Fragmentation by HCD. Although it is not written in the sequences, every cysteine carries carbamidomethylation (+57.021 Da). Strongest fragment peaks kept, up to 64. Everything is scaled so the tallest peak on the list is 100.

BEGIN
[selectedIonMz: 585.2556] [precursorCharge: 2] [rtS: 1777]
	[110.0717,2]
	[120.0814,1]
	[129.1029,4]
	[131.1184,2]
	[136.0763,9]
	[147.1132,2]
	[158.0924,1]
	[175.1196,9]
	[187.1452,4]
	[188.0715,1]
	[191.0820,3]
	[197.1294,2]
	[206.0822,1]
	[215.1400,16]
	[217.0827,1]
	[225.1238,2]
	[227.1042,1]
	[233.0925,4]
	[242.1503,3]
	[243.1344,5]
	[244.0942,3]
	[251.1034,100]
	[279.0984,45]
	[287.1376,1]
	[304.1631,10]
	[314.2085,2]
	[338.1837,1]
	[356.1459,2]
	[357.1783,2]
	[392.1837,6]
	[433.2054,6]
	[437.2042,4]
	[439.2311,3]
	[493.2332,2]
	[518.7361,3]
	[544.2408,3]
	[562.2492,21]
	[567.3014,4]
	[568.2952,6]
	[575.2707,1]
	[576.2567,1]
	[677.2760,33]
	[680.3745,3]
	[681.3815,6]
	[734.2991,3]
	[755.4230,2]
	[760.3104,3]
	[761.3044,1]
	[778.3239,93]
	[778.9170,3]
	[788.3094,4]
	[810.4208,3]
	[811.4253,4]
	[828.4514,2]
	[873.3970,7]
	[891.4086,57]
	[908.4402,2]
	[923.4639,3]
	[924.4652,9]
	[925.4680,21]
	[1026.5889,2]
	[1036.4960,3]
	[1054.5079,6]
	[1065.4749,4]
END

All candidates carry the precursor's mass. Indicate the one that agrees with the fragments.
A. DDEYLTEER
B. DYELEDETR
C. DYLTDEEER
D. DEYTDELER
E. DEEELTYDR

C, namely DYLTDEEER.

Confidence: 0.99
Peak labels: 136.0763 (imm(Y)); 158.0924 (y1-NH3); 175.1196 (y1); 187.1452 (internal-LT-CO); 197.1294 (internal-LT-H2O); 215.1400 (internal-LT); 217.0827 (internal-TD); 251.1034 (a2); 279.0984 (b2); 287.1376 (y2-NH3); 304.1631 (y2); 392.1837 (b3); 433.2054 (y3); 437.2042 (y7-H2O++); 493.2332 (b4); 518.7361 (y8-H2O++); 544.2408 (y4-H2O); 562.2492 (y4); 677.2760 (y5); 760.3104 (y6-H2O); 761.3044 (y6-NH3); 778.3239 (y6); 873.3970 (y7-H2O); 891.4086 (y7)